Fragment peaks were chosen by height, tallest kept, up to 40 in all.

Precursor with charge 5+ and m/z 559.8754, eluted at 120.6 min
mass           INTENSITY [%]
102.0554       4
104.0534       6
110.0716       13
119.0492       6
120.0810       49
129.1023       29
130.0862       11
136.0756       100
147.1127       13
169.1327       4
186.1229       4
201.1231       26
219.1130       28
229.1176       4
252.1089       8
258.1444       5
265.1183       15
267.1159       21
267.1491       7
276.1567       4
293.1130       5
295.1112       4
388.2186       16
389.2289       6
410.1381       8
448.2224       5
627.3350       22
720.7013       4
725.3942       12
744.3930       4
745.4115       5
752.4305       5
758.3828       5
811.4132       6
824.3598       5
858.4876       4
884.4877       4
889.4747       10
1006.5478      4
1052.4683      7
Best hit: YMDINFDFKGDPVGGHIHSYLLEK
Confidence: probable
Modifications: none | Molecular formula: C129H187N31O37S | Calculated mass: 2794.3425 Da | Precursor mass error: -0.7 ppm | Explained intensity: 74% | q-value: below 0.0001 | Species: Mus musculus | Order taken from the database: Y1-M2, N5-K9, G10-D11, P12-V13, G14-I17, H18-L22
Peaks accounted for: y1 at 147.1127; y2 at 276.1567; y7 at 889.4747; y11++ at 627.3350; y13++ at 725.3942; y15++ at 811.4132; y20+++ at 758.3828; b2 at 295.1112; b3 at 410.1381; y1-H2O at 129.1023; y1-NH3 at 130.0862; y2-H2O at 258.1444; a2 at 267.1159; internal KG at 186.1229; internal DI-CO at 201.1231; internal DI at 229.1176; internal GGH at 252.1089; internal DFKG at 448.2224; imm(E) at 102.0554; imm(M) at 104.0534; imm(H) at 110.0716; imm(F) at 120.0810; imm(Y) at 136.0756

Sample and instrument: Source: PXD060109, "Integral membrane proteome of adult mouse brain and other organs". Source species: Mus musculus. Sample conditions: genotype: wild type; material: spleen; extract: integral membrane fraction (carbonate-extracted); time: adult. Protease: trypsin.